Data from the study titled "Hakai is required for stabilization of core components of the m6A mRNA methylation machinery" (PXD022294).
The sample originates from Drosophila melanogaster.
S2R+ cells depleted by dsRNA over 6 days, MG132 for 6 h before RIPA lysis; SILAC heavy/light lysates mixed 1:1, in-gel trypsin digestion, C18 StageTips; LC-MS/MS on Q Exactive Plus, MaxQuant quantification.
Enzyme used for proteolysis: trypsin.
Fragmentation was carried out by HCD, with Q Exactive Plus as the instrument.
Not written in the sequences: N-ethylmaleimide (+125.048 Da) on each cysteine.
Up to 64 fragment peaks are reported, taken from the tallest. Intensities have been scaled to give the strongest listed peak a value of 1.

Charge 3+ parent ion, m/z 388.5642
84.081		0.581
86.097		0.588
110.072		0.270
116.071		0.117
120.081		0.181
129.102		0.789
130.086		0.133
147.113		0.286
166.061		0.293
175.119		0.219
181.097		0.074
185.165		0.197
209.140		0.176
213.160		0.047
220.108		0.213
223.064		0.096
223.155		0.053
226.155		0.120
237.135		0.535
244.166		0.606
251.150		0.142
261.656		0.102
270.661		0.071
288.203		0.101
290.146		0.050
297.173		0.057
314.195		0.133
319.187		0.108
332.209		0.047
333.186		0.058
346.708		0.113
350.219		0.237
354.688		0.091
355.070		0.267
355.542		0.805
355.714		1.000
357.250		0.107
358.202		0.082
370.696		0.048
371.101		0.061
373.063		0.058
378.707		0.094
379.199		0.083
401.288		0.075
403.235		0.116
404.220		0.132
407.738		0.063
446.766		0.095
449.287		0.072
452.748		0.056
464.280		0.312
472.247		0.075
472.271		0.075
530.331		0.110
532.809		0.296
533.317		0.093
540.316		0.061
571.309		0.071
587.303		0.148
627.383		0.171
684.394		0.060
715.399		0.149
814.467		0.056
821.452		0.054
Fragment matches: immonium K-NH3 (84.08), immonium L/I (86.10), immonium H (110.07), y1-H2O (129.10), y1-NH3 (130.09), y1 (147.11), a2 (209.14), y2-H2O (226.16), b2 (237.14), y2 (244.17), b3-H2O (332.21), b6²⁺ (346.71), b3 (350.22), y9³⁺ (355.54), y3 (357.25), y6²⁺ (358.20), b7²⁺ (404.22), y7²⁺ (407.74), b4 (449.29), y8²⁺ (464.28), y9²⁺ (532.81), y5 (587.30), y6 (715.40), y7 (814.47)
Sequences that fit:
* VHLVKDDIPK, probability 0.99
Modifications: none
Matched intensity: 57%
Backbone bonds with an ion: 9 of 9
Source protein: Leucine-rich PPR motif-containing protein, mitochondrial (bsf, Q9VJ86)
Residues: 834-843
Order taken from the database: none